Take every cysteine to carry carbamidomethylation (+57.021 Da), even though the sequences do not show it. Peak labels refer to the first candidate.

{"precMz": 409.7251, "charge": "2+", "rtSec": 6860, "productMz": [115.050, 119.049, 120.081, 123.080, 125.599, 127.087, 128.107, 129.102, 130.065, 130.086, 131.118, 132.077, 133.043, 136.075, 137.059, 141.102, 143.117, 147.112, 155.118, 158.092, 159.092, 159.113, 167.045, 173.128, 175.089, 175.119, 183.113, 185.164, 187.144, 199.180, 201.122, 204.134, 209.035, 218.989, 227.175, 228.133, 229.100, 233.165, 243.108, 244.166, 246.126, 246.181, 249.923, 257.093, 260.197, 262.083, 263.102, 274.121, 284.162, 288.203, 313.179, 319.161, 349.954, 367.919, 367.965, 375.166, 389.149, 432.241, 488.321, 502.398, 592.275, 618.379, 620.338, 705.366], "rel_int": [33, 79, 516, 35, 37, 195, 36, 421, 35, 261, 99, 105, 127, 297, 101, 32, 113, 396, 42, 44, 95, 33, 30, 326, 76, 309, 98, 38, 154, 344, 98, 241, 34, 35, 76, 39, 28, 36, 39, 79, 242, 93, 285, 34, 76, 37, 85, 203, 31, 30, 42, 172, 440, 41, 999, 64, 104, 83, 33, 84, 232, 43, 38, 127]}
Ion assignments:
| m/z | ion |
|---|---|
| 147.112 | y1 +K |
| 204.134 | y2 +G |
| 319.161 | y3 +D |
| 432.241 | y4 +L |
| 592.275 | y5 +C |
| 227.175 | b2 +LL |
| 129.102 | y1-H2O |
| 130.086 | y1-NH3 |
| 199.180 | a2 |
| 389.149 | int. CLD |
| 133.043 | imm. C(cam) |
Sequence: LLCLDGK, probability 0.99
Mods: only the fixed ones | Calculated mass: 817.4368 Da | Precursor mass error: -1.4 ppm | Residues whose order the peaks leave open: none

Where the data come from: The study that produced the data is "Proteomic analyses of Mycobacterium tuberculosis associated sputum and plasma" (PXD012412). The study's record names Mycobacterium tuberculosis and Homo sapiens. Peptides were generated by digestion with trypsin. For these measurements the instrument was Q Exactive and fragmentation was done by HCD.